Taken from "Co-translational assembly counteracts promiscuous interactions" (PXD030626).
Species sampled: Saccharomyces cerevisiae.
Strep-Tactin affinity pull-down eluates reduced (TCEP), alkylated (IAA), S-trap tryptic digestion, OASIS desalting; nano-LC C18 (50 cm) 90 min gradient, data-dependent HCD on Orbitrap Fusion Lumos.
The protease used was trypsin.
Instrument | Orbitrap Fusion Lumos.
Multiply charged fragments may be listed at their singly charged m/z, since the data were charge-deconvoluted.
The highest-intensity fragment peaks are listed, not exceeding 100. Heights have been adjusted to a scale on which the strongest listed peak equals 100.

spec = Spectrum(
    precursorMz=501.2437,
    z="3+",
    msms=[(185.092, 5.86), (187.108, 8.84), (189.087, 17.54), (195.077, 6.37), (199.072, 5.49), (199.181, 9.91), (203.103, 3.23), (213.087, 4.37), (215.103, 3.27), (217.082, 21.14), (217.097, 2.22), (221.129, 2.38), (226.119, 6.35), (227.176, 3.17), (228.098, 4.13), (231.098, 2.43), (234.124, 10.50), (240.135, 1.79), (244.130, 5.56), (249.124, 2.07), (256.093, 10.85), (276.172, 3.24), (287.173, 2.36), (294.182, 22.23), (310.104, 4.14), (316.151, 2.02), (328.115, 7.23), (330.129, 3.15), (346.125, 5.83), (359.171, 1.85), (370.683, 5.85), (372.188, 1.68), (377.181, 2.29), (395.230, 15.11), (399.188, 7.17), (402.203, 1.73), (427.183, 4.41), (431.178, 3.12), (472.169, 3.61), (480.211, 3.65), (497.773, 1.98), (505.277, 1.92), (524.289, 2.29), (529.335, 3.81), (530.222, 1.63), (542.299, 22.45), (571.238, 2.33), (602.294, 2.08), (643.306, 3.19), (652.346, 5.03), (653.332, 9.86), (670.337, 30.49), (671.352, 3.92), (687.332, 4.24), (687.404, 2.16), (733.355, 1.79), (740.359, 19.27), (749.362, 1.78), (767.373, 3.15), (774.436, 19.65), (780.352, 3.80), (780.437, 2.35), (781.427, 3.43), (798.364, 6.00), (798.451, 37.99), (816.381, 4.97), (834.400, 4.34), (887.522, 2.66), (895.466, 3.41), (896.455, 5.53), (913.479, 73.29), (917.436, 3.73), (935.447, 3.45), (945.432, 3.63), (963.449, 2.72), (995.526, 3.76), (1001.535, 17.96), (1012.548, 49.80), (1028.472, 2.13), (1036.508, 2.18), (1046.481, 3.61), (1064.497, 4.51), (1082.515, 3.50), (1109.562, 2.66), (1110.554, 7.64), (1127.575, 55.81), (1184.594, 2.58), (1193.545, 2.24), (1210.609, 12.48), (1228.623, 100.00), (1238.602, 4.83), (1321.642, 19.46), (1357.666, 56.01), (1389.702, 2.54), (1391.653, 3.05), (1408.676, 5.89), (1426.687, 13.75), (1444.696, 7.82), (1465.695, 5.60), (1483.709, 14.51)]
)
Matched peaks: y10 at 1228.623 | y7 at 913.479 | y11 at 1357.666 | y9 at 1127.575 | y8 at 1012.548 | y6 at 798.451 | y11-H2O²⁺ at 670.337 | y4 at 542.299 | y2 at 294.182 | internal SE at 217.082 | internal SE-CO at 189.087 | y3 at 395.230 | y12-H2O at 1426.687 | y10-H2O at 1210.609 | b3-H2O at 256.093 | y5-NH3 at 653.332 | internal DV-CO at 187.108 | y12 at 1444.696 | y9-NH3 at 1110.554 | internal ETD-H2O at 328.115 | internal ETD at 346.125 | internal DK at 244.130 | y7-NH3 at 896.455 | internal SE-H2O at 199.072 | y5-H2O at 652.346 | internal ET-H2O at 213.087 | y8-NH3 at 995.526 | b5-H2O at 472.169 | y6-NH3 at 781.427 | y7-H2O at 895.466 | internal DV at 215.103 | y2-H2O at 276.172 | internal ET-CO at 203.103 | internal DVD at 330.129 | internal TDVD at 431.178 | y9-H2O at 1109.562 | internal ET at 231.098 | internal FT-CO at 221.129 | y6-H2O at 780.437 | b6-H2O at 571.238 | internal QFT at 377.181 | y4-H2O at 524.289 | internal FT at 249.124 | internal TDV at 316.151 | y8-H2O²⁺ at 497.773 | internal KQFT at 505.277 | internal QFT-H2O at 359.171 | internal DKQ at 372.188
Candidate peptides:
  GSETDVDKQFTFK (high)
Mods: none; Molecular formula: C66H100N16O24; Monoisotopic mass: 1500.7096 Da; Error: -0.2 ppm; Matched intensity: 71%; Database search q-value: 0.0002; Source protein: Protein PSP2 (PSP2, P50109); Protein's organism: Saccharomyces cerevisiae; Neutral mass: 1500.709 Da